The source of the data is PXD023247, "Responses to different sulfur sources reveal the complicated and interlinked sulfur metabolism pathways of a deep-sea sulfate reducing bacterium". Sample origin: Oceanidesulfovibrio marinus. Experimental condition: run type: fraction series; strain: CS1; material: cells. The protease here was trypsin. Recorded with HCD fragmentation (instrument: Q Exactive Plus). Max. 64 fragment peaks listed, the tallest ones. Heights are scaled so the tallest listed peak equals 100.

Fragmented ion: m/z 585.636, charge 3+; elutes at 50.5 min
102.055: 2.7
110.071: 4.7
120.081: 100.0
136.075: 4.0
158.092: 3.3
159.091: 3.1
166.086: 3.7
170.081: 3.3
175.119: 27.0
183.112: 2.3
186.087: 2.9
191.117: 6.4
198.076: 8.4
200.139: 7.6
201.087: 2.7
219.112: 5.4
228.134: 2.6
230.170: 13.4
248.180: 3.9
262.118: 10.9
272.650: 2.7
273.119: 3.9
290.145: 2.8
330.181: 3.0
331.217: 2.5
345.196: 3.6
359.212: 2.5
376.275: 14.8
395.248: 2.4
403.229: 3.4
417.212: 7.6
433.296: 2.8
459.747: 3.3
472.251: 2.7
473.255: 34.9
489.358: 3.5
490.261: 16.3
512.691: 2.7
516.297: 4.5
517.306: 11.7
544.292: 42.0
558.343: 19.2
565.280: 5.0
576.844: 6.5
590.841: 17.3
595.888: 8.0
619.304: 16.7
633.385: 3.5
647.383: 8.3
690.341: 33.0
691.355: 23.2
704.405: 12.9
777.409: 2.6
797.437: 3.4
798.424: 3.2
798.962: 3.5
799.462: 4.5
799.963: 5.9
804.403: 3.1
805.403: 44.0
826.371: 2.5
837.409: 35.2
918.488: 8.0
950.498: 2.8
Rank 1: [TMT6plex]-DQAFNIFAESLDR (99%)
Chemical formula: C75[13C]4H120N19[15N]O25 | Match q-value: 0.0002 | Source protein: Copper resistance system multicopper oxidase (E8L03_02415, A0ABX6NDL7) | Protein's organism: Oceanidesulfovibrio marinus | Precursor neutral mass: 1753.886 Da
Peak assignments: y1 175.119, y2 290.145, y3 403.229, y4 490.261, y5 619.304, y6 690.341, y7 837.409, y8 950.498, b1 345.196, b2 473.255, b3 544.292, b4 691.355, b5 805.403, b6 918.488, y1-NH3 158.092, y2-NH3 273.119, y4-H2O 472.251, a3 516.297, a5 777.409, internal AF-CO 191.117, internal NI-CO 200.139, internal AE 201.087, internal AF 219.112, internal NI 228.134, internal FN 262.118, immonium E 102.055, immonium F 120.081, tag ion 230.170